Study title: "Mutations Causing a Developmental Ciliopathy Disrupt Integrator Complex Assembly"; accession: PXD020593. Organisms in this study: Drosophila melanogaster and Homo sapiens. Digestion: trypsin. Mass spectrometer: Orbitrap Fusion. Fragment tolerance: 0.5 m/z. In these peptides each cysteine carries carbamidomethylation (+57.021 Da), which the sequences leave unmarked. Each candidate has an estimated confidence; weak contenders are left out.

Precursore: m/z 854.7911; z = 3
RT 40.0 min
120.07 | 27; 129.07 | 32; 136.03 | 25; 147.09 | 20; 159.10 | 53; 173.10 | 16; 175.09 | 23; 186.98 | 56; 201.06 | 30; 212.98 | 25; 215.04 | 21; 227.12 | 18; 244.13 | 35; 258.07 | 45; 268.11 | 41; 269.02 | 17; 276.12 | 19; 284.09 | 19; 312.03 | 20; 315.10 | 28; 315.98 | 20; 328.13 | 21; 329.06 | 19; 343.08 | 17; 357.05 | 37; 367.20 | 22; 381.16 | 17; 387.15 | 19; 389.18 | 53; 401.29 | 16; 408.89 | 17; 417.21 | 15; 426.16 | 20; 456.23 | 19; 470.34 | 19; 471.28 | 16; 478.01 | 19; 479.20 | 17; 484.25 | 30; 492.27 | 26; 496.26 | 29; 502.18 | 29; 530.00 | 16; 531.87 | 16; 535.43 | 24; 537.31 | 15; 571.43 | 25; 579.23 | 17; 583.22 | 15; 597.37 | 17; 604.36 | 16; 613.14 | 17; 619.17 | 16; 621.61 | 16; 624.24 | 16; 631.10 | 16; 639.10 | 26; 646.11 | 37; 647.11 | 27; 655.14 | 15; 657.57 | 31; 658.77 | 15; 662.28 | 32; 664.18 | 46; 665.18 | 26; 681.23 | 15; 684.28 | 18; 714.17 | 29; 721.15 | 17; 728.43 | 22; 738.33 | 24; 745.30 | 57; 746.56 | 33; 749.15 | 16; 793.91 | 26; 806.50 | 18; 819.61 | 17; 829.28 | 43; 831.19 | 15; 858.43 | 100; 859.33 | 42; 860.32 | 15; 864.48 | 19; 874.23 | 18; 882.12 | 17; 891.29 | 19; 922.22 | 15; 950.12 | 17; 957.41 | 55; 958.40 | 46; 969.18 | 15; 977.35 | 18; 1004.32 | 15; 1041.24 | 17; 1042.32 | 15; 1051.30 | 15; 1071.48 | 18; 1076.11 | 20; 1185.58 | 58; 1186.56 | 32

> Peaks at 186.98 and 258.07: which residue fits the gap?
The spacing of 71.09 matches alanine (A), whose residue mass is 71.04.

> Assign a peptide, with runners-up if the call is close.
SVAENYPLTTTTVDLVINEIIEK (prob. 0.99)

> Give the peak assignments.
  129.07 y1-H2O
  136.03 imm Y
  147.09 y1
  159.10 a2
  186.98 b2
  258.07 b3
  276.12 y2
  387.15 b4
  389.18 y3
  502.18 y4
  664.18 b6
  665.18 b6 isotope
  745.30 y6
  746.56 b14 2+
  858.43 y7
  859.33 y7 isotope
  950.12 y17 2+
  1185.58 y10
  1186.56 y10 isotope

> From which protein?
Protein mini spindles (msps, Q9VEZ3, Drosophila melanogaster), residues 662 to 684 (not unique: other genes encoding it, 1).